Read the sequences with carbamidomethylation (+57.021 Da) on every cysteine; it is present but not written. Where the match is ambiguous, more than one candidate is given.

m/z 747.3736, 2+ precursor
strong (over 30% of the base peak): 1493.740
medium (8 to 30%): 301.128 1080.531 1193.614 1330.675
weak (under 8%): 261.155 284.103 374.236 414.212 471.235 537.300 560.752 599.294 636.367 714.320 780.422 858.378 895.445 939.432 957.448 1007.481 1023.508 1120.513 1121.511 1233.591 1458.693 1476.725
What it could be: {"YHLGQDGSVYLNK": "99%"}
Modifications: none; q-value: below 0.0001; Taxon: Flavobacterium johnsoniae; Precursor neutral mass: 1492.733 Da; Residues the ladder does not order: G7-S8, N12-K13
Ions assigned: y2 at 261.155 | b2 at 301.128 | y3 at 374.236 | b3 at 414.212 | b4 at 471.235 | y4 at 537.300 | b10(2+) at 560.752 | b5 at 599.294 | y5 at 636.367 | b6 at 714.320 | y7 at 780.422 | b8 at 858.378 | y8 at 895.445 | b9-H2O at 939.432 | b9 at 957.448 | y9 at 1023.508 | y10 at 1080.531 | b10 at 1120.513 | y11 at 1193.614 | b11 at 1233.591 | y12 at 1330.675 | precursor at 1493.740

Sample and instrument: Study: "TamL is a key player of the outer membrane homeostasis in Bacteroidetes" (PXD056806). Material from Flavobacterium johnsoniae was analysed. The sample: medium: CYE medium. Protease for the digest: trypsin. These spectra were measured on timsTOF Pro.